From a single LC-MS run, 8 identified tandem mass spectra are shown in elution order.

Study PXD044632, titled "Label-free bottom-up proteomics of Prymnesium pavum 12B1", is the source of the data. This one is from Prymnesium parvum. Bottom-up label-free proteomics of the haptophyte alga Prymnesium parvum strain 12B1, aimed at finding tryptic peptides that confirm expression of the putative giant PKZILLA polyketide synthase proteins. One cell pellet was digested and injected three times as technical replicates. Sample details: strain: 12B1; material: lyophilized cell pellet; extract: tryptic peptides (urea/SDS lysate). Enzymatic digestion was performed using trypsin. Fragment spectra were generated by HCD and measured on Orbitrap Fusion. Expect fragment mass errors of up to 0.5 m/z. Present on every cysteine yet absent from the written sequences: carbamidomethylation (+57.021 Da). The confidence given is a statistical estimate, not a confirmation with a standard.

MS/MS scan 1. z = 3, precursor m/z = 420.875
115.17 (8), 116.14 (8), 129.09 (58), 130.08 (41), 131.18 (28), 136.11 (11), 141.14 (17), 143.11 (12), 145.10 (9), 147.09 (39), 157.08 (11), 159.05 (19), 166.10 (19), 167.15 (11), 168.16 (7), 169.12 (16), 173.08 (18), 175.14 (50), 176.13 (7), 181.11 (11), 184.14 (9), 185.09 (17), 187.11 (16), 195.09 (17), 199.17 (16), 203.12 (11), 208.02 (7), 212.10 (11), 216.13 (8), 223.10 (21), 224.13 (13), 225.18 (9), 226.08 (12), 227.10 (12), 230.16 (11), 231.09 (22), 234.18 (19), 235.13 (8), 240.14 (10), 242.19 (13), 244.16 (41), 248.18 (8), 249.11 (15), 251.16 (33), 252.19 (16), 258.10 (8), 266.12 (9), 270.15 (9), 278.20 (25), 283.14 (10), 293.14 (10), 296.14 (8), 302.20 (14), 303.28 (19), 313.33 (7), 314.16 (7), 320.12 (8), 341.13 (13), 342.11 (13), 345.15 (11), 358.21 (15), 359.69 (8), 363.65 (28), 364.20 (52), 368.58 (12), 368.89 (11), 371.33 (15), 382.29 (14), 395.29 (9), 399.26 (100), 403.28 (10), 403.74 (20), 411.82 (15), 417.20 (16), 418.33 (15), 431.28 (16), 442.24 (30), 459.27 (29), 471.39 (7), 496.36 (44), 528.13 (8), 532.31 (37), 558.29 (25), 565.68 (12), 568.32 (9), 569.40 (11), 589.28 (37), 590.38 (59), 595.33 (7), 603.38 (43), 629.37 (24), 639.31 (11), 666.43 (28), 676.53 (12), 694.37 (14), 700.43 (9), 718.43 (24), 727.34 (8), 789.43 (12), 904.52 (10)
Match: LQDDADATQKR - 0.90
Ion assignments:
- 175.14: y1
- 303.28: y2
- 431.28: y3
- 532.31: y4
- 603.38: y5
- 718.43: y6
- 359.69: y6++
- 789.43: y7
- 395.29: y7++
- 904.52: y8
- 242.19: b2
- 302.20: y5++ or y8+++

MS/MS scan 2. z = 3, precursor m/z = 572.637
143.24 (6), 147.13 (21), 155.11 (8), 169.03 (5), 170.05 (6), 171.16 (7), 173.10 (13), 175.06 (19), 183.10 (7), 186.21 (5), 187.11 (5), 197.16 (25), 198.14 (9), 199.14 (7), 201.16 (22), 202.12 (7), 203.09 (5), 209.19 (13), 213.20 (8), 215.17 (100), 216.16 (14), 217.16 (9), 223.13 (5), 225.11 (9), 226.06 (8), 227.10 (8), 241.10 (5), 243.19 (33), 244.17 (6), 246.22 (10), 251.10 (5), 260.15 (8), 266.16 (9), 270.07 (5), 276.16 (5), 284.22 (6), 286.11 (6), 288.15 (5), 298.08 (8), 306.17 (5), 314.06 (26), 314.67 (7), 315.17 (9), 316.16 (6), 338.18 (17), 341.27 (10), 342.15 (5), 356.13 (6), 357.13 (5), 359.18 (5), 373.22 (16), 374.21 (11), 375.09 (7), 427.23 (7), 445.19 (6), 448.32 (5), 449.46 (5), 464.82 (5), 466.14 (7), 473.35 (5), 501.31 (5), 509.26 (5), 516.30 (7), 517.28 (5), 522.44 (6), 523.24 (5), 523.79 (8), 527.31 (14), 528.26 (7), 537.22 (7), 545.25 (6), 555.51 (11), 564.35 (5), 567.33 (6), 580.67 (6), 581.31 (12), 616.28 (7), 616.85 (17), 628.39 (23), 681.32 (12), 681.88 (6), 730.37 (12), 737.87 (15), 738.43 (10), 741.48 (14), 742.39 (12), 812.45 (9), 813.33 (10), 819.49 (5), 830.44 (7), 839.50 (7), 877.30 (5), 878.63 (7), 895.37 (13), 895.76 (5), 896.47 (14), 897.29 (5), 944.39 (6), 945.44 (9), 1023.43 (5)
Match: EILEAHKGPLTGEGHK - 0.99
Ion assignments:
- 147.13: y1
- 284.22: y2
- 341.27: y3
- 527.31: y5
- 628.39: y6
- 741.48: y7
- 895.37: y9
- 581.31: y11++
- 681.32: y13++
- 737.87: y14++
- 243.19: b2
- 266.16: y2-H2O
- 509.26: y5-H2O
- 225.11: b2-H2O
- 215.17: a2
- 338.18: b3-H2O or b6-H2O++

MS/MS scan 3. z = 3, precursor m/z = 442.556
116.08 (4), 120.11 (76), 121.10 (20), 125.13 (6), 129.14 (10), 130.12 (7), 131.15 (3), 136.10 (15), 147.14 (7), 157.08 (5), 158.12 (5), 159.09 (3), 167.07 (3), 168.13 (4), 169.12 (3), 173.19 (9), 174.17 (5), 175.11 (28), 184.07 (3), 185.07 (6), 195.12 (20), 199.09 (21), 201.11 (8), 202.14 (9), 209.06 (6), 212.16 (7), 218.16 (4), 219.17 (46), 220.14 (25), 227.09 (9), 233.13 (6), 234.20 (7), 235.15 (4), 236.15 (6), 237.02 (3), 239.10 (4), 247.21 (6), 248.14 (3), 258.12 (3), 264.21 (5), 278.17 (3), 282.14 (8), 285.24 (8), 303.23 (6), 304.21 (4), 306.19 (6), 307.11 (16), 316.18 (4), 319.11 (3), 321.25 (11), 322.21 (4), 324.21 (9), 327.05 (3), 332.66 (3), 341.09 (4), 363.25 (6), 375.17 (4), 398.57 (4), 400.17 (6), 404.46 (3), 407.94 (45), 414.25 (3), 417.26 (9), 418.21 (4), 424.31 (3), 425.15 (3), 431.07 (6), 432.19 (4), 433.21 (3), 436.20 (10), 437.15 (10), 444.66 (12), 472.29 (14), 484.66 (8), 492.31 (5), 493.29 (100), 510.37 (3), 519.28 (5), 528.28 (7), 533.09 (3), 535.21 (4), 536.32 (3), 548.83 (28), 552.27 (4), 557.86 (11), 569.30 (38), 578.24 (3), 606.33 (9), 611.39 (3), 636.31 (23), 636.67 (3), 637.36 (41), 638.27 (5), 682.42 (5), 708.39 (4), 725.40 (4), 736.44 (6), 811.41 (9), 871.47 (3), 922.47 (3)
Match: NPEPYRPPAER - 0.99
Ion assignments:
- 175.11: y1
- 375.17: y3
- 472.29: y4
- 569.30: y5
- 725.40: y6
- 444.66: y7++
- 493.29: y8++
- 557.86: y9++
- 606.33: y10++
- 212.16: b2
- 341.09: b3
- 548.83: y9-H2O++
- 195.12: b2-NH3
- 324.21: b3-NH3
- 136.10: imm Y

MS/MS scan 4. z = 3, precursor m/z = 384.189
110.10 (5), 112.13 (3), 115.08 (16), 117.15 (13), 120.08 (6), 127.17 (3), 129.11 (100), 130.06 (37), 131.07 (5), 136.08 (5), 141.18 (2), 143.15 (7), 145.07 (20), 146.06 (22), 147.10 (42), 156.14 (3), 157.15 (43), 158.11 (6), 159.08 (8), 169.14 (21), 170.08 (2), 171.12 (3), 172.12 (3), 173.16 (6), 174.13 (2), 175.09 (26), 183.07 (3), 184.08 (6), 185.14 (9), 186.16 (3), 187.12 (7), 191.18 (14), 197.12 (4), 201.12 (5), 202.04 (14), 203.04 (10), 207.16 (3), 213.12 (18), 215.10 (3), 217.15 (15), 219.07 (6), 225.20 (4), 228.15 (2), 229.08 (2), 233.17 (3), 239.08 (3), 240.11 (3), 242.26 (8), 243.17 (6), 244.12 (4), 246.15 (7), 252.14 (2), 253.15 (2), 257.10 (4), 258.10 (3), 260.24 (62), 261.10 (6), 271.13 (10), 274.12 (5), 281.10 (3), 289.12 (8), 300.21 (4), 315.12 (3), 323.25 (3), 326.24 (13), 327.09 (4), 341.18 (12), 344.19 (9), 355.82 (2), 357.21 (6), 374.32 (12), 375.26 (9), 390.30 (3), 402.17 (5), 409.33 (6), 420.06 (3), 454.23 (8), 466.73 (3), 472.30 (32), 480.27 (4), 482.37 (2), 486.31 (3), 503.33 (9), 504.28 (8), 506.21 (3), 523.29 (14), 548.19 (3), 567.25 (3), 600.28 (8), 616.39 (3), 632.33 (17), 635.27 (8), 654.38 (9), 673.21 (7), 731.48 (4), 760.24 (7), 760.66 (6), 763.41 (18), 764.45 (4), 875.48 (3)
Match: MSGGSMKPDLK - 0.99
Ion assignments:
- 147.10: y1
- 260.24: y2
- 472.30: y4
- 731.48: y6
- 875.48: y8
- 219.07: b2
- 129.11: y1-H2O
- 242.26: y2-H2O
- 191.18: a2

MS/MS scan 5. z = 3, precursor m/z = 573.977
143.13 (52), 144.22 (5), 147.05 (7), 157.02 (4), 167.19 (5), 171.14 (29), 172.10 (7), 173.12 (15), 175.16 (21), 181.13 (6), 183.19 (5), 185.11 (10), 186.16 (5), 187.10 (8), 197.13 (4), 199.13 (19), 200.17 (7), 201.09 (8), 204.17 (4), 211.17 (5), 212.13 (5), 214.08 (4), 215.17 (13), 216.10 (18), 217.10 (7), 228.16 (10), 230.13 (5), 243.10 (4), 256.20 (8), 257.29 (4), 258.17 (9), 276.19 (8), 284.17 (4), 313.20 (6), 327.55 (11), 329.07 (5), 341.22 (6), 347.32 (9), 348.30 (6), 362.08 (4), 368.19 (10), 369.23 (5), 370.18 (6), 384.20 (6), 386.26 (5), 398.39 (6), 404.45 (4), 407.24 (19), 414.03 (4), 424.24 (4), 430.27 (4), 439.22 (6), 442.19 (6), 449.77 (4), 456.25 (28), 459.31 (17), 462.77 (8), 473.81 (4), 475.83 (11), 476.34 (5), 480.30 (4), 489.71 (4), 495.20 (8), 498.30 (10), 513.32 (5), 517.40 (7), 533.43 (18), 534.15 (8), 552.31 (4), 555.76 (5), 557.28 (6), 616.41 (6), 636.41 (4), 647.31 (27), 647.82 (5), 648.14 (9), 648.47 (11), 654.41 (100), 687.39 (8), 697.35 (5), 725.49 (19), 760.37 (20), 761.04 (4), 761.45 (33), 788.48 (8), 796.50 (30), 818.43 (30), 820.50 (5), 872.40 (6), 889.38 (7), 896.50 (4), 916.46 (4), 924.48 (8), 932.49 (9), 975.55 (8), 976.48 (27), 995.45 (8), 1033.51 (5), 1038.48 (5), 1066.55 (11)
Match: VQRPNGSGQAAPTPLAR - 0.99
Ion assignments:
- 175.16: y1
- 456.25: y4
- 557.28: y5
- 654.41: y6
- 725.49: y7
- 228.16: b2
- 384.20: b3
- 995.45: b10
- 498.30: b10++
- 1066.55: b11
- 341.22: y3-H2O
- 636.41: y6-H2O
- 211.17: b2-NH3
- 796.50: y8 or b8
- 924.48: b9 or y9

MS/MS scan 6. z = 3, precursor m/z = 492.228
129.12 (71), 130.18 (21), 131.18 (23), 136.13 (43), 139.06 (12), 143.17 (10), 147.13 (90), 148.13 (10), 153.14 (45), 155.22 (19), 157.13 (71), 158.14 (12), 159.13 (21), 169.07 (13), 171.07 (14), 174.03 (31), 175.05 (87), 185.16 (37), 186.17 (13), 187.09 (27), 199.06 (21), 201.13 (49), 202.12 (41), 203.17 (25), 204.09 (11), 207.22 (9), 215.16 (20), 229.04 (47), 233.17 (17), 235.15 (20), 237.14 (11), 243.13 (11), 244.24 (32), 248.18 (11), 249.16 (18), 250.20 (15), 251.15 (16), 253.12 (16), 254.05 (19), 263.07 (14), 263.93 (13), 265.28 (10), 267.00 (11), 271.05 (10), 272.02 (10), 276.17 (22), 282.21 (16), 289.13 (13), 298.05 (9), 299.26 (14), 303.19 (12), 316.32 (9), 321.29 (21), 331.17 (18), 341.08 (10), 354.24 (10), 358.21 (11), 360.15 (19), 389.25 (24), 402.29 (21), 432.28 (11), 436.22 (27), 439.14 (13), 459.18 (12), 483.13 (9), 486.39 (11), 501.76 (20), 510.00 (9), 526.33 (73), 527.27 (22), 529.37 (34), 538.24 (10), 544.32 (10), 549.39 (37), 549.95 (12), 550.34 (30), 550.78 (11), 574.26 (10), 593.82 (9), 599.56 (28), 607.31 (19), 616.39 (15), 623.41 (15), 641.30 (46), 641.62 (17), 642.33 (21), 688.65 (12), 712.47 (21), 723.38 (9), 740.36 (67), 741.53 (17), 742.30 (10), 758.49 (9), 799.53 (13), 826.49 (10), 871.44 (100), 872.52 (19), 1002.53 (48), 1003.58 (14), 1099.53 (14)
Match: SSNSPMMVDHITR - 0.99
Ion assignments:
- 276.17: y2
- 389.25: y3
- 526.33: y4
- 641.30: y5
- 740.36: y6
- 871.44: y7
- 436.22: y7++
- 1002.53: y8
- 501.76: y8++
- 1099.53: y9
- 593.82: y10++
- 289.13: b3
- 157.13: y1-H2O
- 271.05: b3-H2O
- 147.13: a2
- 175.05: b2 or y1
- 527.27: y4 isotope
- 741.53: y6 isotope
- 872.52: y7 isotope
- 1003.58: y8 isotope

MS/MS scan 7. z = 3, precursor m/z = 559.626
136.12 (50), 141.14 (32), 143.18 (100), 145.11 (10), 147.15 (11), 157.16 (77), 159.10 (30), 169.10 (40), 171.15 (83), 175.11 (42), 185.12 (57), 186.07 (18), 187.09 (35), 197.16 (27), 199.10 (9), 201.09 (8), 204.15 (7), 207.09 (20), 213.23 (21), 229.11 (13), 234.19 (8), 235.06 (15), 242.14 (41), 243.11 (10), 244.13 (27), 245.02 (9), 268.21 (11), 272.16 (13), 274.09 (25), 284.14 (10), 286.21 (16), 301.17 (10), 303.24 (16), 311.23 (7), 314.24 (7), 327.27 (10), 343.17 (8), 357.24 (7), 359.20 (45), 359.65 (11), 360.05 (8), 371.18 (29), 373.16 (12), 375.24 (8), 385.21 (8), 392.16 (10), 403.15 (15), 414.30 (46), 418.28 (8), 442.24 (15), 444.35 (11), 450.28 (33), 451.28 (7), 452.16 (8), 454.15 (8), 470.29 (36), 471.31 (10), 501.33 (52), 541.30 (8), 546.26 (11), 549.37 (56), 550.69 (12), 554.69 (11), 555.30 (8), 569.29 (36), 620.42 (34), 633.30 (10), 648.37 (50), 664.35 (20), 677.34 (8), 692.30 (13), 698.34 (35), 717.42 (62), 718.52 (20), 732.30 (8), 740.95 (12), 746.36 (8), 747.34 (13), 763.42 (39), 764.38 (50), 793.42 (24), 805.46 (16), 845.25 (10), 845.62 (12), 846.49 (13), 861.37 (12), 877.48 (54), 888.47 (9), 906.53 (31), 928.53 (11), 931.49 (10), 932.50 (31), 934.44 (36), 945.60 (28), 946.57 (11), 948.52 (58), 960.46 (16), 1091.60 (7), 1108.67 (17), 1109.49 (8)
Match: VPSGEVYGGNPAVFKR - 0.99
Ion assignments:
- 175.11: y1
- 303.24: y2
- 450.28: y3
- 549.37: y4
- 620.42: y5
- 717.42: y6
- 359.20: y6++
- 888.47: y8
- 945.60: y9
- 1108.67: y10
- 555.30: y10++
- 740.95: y14++
- 197.16: b2
- 284.14: b3
- 470.29: b5
- 569.29: b6
- 732.30: b7
- 846.49: b9
- 960.46: b10
- 157.16: y1-H2O
- 286.21: y2-NH3
- 928.53: y9-NH3
- 1091.60: y10-NH3
- 169.10: a2
- 442.24: a5
- 541.30: a6
- 136.12: imm Y
- 451.28: y3 isotope
- 471.31: b5 isotope
- 718.52: y6 isotope
- 946.57: y9 isotope
- 1109.49: y10 isotope

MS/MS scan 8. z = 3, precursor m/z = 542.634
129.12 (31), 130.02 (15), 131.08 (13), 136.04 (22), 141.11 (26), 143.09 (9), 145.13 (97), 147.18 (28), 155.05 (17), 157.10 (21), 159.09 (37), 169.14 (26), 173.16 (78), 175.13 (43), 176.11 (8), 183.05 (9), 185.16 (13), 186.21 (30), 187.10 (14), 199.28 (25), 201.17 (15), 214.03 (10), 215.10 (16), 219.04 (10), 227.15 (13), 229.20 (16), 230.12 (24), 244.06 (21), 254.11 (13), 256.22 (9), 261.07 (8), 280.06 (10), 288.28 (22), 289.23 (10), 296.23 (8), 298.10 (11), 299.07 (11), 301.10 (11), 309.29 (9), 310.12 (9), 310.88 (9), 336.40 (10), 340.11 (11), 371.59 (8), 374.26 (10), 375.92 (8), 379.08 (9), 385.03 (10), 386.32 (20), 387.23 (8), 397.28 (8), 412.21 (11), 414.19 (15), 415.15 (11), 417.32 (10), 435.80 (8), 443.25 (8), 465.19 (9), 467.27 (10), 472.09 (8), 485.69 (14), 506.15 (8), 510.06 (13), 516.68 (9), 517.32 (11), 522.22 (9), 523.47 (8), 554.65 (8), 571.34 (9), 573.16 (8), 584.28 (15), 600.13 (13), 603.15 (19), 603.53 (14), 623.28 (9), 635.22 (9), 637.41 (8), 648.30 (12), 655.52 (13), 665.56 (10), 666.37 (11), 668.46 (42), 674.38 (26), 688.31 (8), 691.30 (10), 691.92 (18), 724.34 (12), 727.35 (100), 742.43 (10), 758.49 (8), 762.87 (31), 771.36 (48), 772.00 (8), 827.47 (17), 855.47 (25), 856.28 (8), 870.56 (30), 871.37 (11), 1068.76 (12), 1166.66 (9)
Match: TAASARPSLPASVELR - 0.99
Ion assignments:
- 175.13: y1
- 288.28: y2
- 417.32: y3
- 603.15: y5
- 674.38: y6
- 771.36: y7
- 648.30: y12++
- 691.92: y13++
- 727.35: y14++
- 762.87: y15++
- 173.16: b2
- 244.06: b3
- 742.43: b8
- 855.47: b9
- 155.05: b2-H2O
- 145.13: a2
- 856.28: b9 isotope